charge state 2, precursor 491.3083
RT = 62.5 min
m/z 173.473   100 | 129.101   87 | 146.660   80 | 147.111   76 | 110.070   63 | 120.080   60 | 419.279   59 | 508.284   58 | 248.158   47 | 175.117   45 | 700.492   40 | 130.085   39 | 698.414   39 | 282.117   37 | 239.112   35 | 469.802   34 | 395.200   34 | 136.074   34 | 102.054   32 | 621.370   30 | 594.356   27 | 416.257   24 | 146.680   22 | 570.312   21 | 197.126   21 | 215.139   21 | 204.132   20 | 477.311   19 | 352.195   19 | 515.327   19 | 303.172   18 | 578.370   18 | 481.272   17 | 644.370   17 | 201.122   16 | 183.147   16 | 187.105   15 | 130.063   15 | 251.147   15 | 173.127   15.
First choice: [Carbamyl]-THLLLITK (prob. 75%)
Peaks accounted for: 110.070 immonium H | 129.101 y1-H2O | 130.085 y1-NH3 | 147.111 y1 | 248.158 y2 | 282.117 b2 | 395.200 b3 | 419.279 y7++ | 508.284 b4 | 621.370 b5 | 700.492 y6

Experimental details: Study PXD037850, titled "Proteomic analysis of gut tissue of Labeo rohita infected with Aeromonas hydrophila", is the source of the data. The analysed material came from Labeo rohita. Experimental condition: material: intestine tissue; treatment: vehicle (PBS injection); time: 48 hours post infection. The peptides result from digestion with trypsin. Peptides were fragmented with HCD and the spectra were recorded on Orbitrap Fusion.